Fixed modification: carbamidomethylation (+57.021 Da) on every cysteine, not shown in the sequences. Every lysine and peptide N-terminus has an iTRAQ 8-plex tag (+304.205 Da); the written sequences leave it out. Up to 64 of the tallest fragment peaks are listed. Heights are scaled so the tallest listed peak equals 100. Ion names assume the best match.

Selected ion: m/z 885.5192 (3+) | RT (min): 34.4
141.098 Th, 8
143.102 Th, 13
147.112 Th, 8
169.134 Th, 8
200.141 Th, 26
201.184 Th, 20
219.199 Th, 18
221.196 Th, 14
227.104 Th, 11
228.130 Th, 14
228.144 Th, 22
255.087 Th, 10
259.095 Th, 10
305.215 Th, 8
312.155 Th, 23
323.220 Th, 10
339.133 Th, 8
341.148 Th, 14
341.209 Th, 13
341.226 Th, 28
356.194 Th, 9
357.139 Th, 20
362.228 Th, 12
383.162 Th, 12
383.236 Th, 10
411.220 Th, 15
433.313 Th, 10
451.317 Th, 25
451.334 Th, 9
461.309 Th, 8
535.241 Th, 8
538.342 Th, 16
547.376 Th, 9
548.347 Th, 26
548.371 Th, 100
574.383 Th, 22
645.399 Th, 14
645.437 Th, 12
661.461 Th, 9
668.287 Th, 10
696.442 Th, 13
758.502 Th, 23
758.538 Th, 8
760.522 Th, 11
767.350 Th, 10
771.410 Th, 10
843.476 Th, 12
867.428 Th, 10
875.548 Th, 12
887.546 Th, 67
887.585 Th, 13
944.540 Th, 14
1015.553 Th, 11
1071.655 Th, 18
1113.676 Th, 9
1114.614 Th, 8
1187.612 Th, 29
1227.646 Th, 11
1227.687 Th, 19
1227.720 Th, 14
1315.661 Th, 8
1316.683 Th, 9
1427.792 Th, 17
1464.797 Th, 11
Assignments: intact tag at 305.215, internal DPV at 312.155, internal PGSD at 357.139, b1+ at 362.228, internal ALEP at 411.220, a2+ at 433.313, y1+ at 451.317, b2+ at 461.309, y2+ at 548.371, b3+ at 574.383, y3+ at 661.461, b5+ at 758.502, y4+ at 760.522, y5+ at 875.548, b6+ at 887.546, y7+ at 1071.655, b9+ at 1227.687, y11+ at 1427.792
Candidates:
  GVLALEPENPGSDPVDVIPK (high)
Mods: only the fixed ones | Error: +21.4 ppm | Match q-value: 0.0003 | Source protein: Dipeptidylpeptidase IV N-terminal domain-containing protein (Ahy_A01g004744, A0A445EX19) | Residues: 122-141 | Taxon: Arachis hypogaea | Observed mass: 2653.536 Da | Residues whose order the peaks leave open: A4-L5, P7-N9, P10-D13, P14-V15

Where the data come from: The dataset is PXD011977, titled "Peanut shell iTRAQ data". The sample originates from Arachis hypogaea. Conditions of this sample: run type: fraction series; material: shell; extract: high-pH reversed-phase peptide fraction; itraq channels: mixed treatment conditions. Digestion of the proteins employed trypsin. Instrument used: TripleTOF 5600.